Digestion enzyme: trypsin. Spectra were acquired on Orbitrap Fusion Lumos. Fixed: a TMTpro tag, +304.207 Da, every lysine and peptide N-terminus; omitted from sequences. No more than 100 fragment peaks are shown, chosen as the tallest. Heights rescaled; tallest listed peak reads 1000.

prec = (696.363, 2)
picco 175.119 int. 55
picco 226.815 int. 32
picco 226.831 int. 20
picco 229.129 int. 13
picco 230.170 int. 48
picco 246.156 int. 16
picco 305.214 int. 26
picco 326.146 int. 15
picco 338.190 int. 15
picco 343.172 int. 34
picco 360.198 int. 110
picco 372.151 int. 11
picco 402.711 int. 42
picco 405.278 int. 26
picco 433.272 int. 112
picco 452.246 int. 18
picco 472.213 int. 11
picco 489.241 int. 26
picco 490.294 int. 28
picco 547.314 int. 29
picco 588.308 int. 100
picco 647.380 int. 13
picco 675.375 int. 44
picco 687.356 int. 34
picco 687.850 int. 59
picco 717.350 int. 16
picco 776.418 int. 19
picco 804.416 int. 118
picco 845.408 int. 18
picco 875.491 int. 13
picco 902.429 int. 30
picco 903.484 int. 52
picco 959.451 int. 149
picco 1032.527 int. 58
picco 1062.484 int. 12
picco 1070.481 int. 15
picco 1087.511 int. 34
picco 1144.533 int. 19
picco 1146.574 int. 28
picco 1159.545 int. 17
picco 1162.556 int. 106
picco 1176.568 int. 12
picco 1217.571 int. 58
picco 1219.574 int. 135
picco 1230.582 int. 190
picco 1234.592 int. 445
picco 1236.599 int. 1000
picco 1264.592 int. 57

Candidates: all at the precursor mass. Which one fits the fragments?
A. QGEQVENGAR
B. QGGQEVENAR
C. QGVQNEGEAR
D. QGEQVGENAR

QGGQEVENAR, option B. Matching the b and y ions to the spectrum gives 7 for A, 17 for B, 7 for C and 11 for D.

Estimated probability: 99%
Labelled peaks: y1 (175.119); y2-NH3 (229.129); y2 (246.156); intact tag (305.214); y3-NH3 (343.172); y3 (360.198); int. GGQE (372.151); a1 (405.278); b1 (433.272); y4-NH3 (472.213); y4 (489.241); b2 (490.294); b3 (547.314); y5 (588.308); a4 (647.380); b4 (675.375); precursor-H2O²⁺ (687.356); precursor-NH3²⁺ (687.850); y6 (717.350); a5 (776.418); b5 (804.416); y7 (845.408); a6 (875.491); y8 (902.429); b6 (903.484); y9 (959.451); b7 (1032.527); b8 (1146.574)